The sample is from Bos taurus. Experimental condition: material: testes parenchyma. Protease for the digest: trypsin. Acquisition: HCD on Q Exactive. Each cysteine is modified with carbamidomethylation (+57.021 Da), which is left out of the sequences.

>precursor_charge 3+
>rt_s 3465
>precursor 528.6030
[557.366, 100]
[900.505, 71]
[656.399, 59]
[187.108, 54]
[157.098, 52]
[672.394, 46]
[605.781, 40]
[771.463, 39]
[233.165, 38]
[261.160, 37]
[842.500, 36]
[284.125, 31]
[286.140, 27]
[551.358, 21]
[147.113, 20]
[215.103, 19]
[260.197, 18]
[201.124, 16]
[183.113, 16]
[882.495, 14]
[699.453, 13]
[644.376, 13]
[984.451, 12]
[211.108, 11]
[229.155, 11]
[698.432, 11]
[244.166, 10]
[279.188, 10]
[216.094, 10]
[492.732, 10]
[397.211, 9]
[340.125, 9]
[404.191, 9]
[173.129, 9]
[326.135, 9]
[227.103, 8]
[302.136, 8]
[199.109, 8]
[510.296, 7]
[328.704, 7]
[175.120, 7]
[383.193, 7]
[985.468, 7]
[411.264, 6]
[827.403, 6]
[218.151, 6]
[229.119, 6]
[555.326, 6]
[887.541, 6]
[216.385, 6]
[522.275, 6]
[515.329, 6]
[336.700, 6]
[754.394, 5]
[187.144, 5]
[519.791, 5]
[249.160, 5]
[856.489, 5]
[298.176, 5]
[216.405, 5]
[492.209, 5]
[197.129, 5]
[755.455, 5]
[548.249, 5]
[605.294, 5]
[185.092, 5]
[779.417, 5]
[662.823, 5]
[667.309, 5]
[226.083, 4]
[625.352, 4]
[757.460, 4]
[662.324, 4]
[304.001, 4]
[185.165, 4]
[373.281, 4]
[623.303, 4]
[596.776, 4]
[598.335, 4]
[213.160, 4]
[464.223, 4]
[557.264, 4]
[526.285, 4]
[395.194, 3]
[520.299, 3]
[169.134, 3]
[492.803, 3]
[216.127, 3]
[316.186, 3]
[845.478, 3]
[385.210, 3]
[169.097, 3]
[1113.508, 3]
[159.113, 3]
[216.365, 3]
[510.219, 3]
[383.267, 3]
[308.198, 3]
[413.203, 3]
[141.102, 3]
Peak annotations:
| m/z | ion |
|---|---|
| 605.781 | y11^2 |
| 233.165 | a2 |
| 261.160 | b2 |
| 147.113 | y1 |
| 201.124 | y2-NH3 |
| 984.451 | y9 |
| 492.732 | y9^2 |
| 404.191 | y11^3 |
| 218.151 | y2 |
| 555.326 | y5 |
| 548.249 | y10-H2O^2 |
| 662.823 | y12^2 iso1 |
| 662.324 | y12^2 |
| 596.776 | y11-H2O^2 |
| 464.223 | y8^2 |
| 1113.508 | y10 |
| 159.113 | y3^2 |
Top candidate: LFLPEGPCDHTVAK
Chance of being right: 0.99
Lower-ranked matches: none in contention
Calculated monoisotopic mass: 1582.7814 Da; Precursor error: +3.7 ppm; Intensity explained: 18%; Cleavages seen: 9 of 13; Source protein: SKI2 subunit of superkiller complex (SKIC2, A0ABI0P467); Location: 906-919; Order not fixed by the main ion series: L1-F2, P7-D9, H10-T11